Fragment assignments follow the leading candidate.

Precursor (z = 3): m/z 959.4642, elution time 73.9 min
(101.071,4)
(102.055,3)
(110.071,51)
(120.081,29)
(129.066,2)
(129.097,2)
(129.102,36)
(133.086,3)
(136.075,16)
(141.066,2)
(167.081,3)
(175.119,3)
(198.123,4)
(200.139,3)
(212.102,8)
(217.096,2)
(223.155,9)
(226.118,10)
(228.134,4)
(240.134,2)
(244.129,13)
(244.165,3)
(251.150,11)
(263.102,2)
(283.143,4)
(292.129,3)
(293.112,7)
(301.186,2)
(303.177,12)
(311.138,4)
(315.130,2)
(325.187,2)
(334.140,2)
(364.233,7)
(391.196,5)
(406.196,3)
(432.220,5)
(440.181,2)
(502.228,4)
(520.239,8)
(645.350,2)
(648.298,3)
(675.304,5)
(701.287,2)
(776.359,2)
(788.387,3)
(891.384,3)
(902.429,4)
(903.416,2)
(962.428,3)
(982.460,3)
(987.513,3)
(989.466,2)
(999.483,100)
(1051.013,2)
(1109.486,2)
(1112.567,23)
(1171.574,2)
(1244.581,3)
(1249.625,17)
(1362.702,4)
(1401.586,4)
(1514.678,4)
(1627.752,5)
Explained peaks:
* 101.071 = immonium Q
* 102.055 = immonium E
* 110.071 = immonium H
* 120.081 = immonium F
* 136.075 = immonium Y
* 175.119 = y1
* 200.139 = internal NL-CO
* 212.102 = internal PN
* 223.155 = internal LH-CO
* 228.134 = internal NL
* 244.129 = internal N(deam)K
* 251.150 = internal LH
* 263.102 = b2
* 283.143 = internal FY-CO
* 293.112 = internal YE
* 303.177 = y2
* 311.138 = internal FY
* 315.130 = internal QN(deam)A
* 325.187 = internal LPN
* 334.140 = internal N(deam)AF
* 364.233 = internal ILH
* 391.196 = b3
* 406.196 = internal YEI
* 432.220 = y3
* 440.181 = internal FYE
* 502.228 = b4-H2O
* 520.239 = b4
* 648.298 = b5
* 675.304 = y5
* 776.359 = b6
* 788.387 = y6
* 891.384 = b7
* 902.429 = y7
* 962.428 = b8
* 982.460 = y8-NH3
* 999.483 = y8
* 1051.013 = y17²⁺
* 1109.486 = b9
* 1112.567 = y9
* 1249.625 = y10
* 1362.702 = y11
* 1401.586 = b11
* 1514.678 = b12
* 1627.752 = b13
Match: FN(deam)KEQQN(deam)AFYEILHLPNLNEEQR (95%)
Molecular formula: C128H190N34O42
Monoisotopic mass: 2875.3777 Da
Mass error: -2.4 ppm
Bond coverage: 19 of 22
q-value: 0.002
Neutral mass: 2875.371 Da
Order not fixed by the main ion series: F1-N2, Y10-E11, N19-E20

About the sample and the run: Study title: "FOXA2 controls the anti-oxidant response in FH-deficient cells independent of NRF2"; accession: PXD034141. Derived from Mus musculus. Digestion protease: trypsin. Mass spectrometer: Q Exactive HF. Fragmentation method: HCD.